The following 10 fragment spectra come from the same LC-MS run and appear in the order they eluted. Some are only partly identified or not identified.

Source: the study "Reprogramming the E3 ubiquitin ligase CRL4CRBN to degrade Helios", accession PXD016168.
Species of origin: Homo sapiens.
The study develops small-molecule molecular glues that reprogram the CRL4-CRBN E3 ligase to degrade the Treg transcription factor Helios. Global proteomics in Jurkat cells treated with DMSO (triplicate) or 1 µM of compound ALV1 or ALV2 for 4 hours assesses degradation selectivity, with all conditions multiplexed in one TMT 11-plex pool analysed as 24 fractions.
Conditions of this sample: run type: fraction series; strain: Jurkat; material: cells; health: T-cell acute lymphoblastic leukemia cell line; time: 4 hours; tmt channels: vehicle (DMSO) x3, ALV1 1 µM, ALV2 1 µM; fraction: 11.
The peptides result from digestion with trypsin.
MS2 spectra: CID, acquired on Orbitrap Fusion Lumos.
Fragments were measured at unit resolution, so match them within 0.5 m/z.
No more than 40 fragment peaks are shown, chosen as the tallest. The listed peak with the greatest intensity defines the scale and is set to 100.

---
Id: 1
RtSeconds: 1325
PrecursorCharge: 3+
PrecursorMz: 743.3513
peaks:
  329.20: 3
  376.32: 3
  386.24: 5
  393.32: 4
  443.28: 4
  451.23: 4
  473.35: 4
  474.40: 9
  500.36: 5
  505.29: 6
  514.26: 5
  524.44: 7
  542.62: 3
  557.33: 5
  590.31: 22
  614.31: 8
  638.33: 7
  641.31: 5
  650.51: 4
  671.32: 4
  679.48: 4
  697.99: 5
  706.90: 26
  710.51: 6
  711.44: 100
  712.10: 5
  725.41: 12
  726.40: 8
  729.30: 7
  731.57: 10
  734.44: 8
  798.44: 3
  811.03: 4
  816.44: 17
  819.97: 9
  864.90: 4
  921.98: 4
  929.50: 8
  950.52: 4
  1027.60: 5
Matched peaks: y3 329.20 | y4 386.24 | y5 443.28 | y6 500.36 | y7 557.33 | b4 590.31 | y8 614.31 | b12-H2O++ 641.31 | b12++ 650.51 | b13++ 706.90 | y9-H2O 711.44 | y9 729.30 | y10-H2O 798.44 | y10 816.44 | y19++ 819.97 | b17++ 864.90 | b19++ 921.98 | y11 929.50 | b20++ 950.52
Proposed peptide: [+229.1629]-DGSTPGPGEGSQLSN[+0.9840]GGGGGPGR
Estimated probability: 0.98
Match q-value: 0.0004

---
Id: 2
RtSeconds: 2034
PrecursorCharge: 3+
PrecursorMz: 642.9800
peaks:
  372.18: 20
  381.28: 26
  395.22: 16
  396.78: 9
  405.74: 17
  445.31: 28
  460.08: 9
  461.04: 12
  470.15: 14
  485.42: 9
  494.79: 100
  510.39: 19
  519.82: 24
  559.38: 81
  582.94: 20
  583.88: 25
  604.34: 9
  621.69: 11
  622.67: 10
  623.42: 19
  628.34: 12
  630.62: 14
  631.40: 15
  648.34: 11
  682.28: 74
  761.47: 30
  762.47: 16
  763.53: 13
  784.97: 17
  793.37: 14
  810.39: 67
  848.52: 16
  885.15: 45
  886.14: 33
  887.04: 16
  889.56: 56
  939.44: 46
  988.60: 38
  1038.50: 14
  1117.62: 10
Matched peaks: y3 395.22 | y7-H2O++ 396.78 | y7++ 405.74 | y8++ 470.15 | b7++ 494.79 | y4 510.39 | y9++ 519.82 | b8++ 559.38 | y10++ 583.88 | b9++ 623.42 | y11-H2O++ or b4-NH3 631.40 | b4 648.34 | y6 682.28 | b5 761.47 | b5 13C 762.47 | y14++ 784.97 | y7-NH3 793.37 | y7 810.39 | b13++ 848.52 | b6 889.56 | y8 939.44 | b7 988.60 | y9 1038.50 | b8 1117.62
Proposed peptide: [+229.1629]-ETSTLQVEQN[+0.9840]GDYGR
Estimated probability: 0.95
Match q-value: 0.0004

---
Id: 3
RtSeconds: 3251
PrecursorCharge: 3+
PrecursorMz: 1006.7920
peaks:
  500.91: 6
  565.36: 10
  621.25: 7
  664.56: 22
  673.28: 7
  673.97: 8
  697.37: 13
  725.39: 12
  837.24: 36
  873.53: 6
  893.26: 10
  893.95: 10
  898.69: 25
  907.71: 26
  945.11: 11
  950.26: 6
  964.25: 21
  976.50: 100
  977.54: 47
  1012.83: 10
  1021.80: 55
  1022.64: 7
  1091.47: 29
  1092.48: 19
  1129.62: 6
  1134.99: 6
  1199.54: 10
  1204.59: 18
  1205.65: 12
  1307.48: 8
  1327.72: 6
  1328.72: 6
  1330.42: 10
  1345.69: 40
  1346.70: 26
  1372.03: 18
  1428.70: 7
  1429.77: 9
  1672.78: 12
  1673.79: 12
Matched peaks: b7++ 500.91 | b8++ 565.36 | y5 621.25 | a5 697.37 | b5 725.39 | y14++ 837.24 | b14-H2O++ 898.69 | b14++ 907.71 | y16++ 945.11 | b15++ 964.25 | y8 976.50 | y8 13C 977.54 | b16-H2O++ or b16-NH3++ 1012.83 | b16++ 1021.80 | y9 1091.47 | y9 13C 1092.48 | b8 1129.62 | b18++ 1134.99 | b9-NH3 or b19++ 1199.54 | y10 1204.59 | y10 13C 1205.65 | b21++ 1307.48 | b10-H2O 1327.72 | y23++ 1330.42 | b10 1345.69 | b10 13C 1346.70 | b22++ 1372.03 | y12 1428.70 | y14 1672.78 | y14 13C 1673.79
Proposed peptide: [+229.1629]-EATGHFQESEPFSHIDPEESEETR as its M+1 isotope
Estimated probability: 0.98
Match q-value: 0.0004

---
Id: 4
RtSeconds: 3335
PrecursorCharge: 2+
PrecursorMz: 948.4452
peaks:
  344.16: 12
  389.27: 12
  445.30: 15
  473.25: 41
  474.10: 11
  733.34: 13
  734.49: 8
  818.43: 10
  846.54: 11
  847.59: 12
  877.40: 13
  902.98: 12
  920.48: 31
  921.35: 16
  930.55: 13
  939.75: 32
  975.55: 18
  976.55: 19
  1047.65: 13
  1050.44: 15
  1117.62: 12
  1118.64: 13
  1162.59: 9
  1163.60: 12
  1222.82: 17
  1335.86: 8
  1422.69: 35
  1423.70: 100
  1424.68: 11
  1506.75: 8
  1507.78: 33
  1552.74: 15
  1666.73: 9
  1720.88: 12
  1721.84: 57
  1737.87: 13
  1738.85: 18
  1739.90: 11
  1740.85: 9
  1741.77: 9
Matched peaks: b1 344.16 | y3 389.27 | a2 445.30 | b2 473.25 | b2 13C 474.10 | b4 733.34 | a5 818.43 | b5 846.54 | y8 920.48 | y8 13C 921.35 | b6 975.55 | b8 1117.62 | y10 1162.59 | y12 1422.69 | b11 1506.75 | b13 1720.88
Proposed peptide: [+229.1629]-NEPYLEAAC[+57.0215]NDVDR as its M+1 isotope
Estimated probability: 0.98
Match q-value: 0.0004

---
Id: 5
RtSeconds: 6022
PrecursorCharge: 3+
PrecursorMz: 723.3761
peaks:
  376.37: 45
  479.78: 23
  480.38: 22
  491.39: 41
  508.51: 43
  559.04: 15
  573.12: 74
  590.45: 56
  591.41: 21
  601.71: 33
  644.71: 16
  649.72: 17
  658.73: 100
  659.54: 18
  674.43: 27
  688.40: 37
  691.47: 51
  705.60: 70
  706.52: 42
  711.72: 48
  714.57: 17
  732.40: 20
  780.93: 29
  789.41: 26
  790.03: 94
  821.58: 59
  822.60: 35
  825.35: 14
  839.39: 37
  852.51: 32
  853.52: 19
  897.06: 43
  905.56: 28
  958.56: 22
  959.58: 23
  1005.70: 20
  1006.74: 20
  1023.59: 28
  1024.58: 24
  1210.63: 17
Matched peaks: y1 376.37 | b6++ 479.78 | b2 480.38 | y2 491.39 | b7++ 508.51 | b8++ 573.12 | y3 590.45 | y3 13C 591.41 | b9++ 601.71 | b10++ 658.73 | y10++ 674.43 | y4 705.60 | b12-H2O++ 780.93 | b12++ 790.03 | b5 821.58 | b5 13C 822.60 | b13++ 839.39 | y5 852.51 | y5 13C 853.52 | b14++ 897.06 | b6 958.56 | y9 1210.63
Proposed peptide: [+229.1629]-YSLLDHGEGN[+0.9840]FDVDK[+229.1629]
Estimated probability: 0.75
Next best: [+229.1629]-YSLLDHGEGNFDVDK[+229.1629] as its M+1 isotope, probability 0.15
A deamidated peptide is hard to tell from a heavier isotope of the unmodified one.

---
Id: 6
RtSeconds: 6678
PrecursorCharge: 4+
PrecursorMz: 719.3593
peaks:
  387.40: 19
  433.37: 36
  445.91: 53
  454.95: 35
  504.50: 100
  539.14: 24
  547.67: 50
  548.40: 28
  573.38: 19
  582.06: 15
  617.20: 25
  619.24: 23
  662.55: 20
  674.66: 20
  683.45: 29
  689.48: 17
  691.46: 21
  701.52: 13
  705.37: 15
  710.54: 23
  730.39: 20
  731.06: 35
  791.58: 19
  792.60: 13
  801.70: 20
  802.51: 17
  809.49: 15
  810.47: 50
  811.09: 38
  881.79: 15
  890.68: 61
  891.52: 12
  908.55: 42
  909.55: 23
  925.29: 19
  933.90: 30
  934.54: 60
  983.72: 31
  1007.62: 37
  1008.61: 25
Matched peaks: y2 433.37 | y9++ 582.06 | y5 691.46 | y12++ 730.39 | b5 809.49 | y13++ 810.47 | y14++ 890.68 | b6 908.55 | b6 13C 909.55 | y15++ 933.90 | y16++ 983.72 | b7 1007.62 | b7 13C 1008.61
Proposed peptide: [+229.1629]-EFTTTVVSC[+57.0215]C[+57.0215]PAELQTEGSNGK[+229.1629] as its M+1 isotope
Estimated probability: 0.90
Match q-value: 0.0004

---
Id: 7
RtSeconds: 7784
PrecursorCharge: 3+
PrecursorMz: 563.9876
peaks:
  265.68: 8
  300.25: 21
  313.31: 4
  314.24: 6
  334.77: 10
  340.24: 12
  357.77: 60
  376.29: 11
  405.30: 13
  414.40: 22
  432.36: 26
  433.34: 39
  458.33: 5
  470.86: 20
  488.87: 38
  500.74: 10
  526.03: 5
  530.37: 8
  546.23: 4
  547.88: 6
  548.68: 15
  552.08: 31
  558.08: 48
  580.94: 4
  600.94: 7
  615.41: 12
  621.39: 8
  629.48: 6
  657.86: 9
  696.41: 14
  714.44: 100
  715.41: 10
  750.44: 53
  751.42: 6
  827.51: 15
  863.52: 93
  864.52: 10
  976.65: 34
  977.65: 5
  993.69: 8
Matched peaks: y3++ 265.68 | y4++ 300.25 | y5++ 357.77 | y1 376.29 | y6-H2O++ 405.30 | y6++ 414.40 | b5++ 432.36 | y2 433.34 | b2 458.33 | y7++ 470.86 | b6++ 488.87 | y3 530.37 | b7++ 546.23 | precursor-H2O+++ 558.08 | b8++ 580.94 | b3 621.39 | b9++ 629.48 | y5-H2O 696.41 | y5 714.44 | y5 13C 715.41 | b4 750.44 | b4 13C 751.42 | y6 827.51 | b5 863.52 | b5 13C 864.52 | b6 976.65 | b6 13C 977.65
Proposed peptide: [+229.1629]-EVYELLDS[-18.0106]PGK[+229.1629]
Estimated probability: 0.75
Next best: [+229.1629]-EVYELLD[-18.0106]SPGK[+229.1629], probability 0.10
The peaks do not settle the modification site.

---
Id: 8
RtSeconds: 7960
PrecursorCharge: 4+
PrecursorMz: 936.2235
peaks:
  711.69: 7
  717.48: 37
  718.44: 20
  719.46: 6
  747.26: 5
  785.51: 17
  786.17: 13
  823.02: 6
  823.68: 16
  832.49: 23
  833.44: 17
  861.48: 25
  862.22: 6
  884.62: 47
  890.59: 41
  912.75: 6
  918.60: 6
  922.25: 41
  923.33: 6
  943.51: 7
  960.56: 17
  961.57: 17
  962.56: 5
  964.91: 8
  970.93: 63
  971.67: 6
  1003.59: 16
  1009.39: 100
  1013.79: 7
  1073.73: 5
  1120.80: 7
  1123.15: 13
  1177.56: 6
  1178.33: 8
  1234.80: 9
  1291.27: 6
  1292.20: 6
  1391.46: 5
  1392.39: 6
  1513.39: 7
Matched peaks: b12++ 711.69 | y4 717.48 | y4 13C 718.44 | b21+++ 785.51 | y5 832.49 | y6-NH3 943.51 | y6 960.56 | y7 1073.73 | y29+++ 1123.15
Proposed peptide: [+229.1629]-GSDAVGAHNVFHPLTYEGGVDLNSIQDPDEK[+229.1629] as its M+2 isotope
Estimated probability: 0.85
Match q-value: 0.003

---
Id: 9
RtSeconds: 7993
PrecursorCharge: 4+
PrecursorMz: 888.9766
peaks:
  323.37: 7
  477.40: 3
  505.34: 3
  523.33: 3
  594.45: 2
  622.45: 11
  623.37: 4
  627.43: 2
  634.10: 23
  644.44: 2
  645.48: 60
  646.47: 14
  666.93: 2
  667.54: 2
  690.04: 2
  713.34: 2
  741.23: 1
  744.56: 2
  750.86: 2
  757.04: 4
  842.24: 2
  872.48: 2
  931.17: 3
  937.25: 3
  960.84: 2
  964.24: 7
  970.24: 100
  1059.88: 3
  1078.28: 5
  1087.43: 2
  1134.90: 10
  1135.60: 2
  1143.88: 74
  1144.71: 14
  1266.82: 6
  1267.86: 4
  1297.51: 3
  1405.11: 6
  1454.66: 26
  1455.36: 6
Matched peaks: y4++ 323.37 | y2 477.40 | b4-H2O 622.45 | b4-H2O 13C 623.37 | y10++ 634.10 | y4 645.48 | y4 13C 646.47 | y5 744.56 | b19-H2O++ 1078.28 | b20++ 1143.88 | y10 1266.82 | y10 13C 1267.86 | b23++ 1297.51 | b25++ 1405.11 | b26++ 1454.66
Proposed peptide: [+229.1629]-DSAHLMNGPISQTTSQTSSIPPLSQVPATK[+229.1629] as its M+1 isotope
Estimated probability: 0.30
Next best: [+229.1629]-DSAHLMNGPISQ[+0.9840]TTSQTSSIPPLSQVPATK[+229.1629], probability 0.25; [+229.1629]-DSAHLMN[+0.9840]GPISQTTSQTSSIPPLSQVPATK[+229.1629], probability 0.25; [+229.1629]-DSAHLMNGPISQTTSQ[+0.9840]TSSIPPLSQVPATK[+229.1629], probability 0.10
A deamidated peptide is hard to tell from a heavier isotope of the unmodified one.

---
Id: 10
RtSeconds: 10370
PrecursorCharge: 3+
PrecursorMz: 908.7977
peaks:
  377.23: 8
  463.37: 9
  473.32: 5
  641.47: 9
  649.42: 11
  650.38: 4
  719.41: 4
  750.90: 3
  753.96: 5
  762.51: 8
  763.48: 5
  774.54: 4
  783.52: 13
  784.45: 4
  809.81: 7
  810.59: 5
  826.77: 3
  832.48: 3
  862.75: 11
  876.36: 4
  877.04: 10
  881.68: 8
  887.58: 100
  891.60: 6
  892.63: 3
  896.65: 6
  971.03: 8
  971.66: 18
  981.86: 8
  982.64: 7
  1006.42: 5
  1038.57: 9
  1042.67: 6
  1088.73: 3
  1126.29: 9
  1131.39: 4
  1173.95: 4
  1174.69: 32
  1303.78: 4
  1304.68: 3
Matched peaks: b1 377.23 | y2 463.37 | y3 649.42 | y4 762.51 | y4 13C 763.48 | b5 783.52 | b5 13C 784.45 | y5 891.60 | y5 13C 892.63 | b6 896.65 | y13++ 971.03 | b8-H2O 1088.73 | y8 1303.78 | y8 13C 1304.68
Proposed peptide: [+229.1629]-M[+15.9949]PPPDLPLWQDC[+57.0215]HELWSK[+229.1629] as its M+1 isotope
Estimated probability: 0.95
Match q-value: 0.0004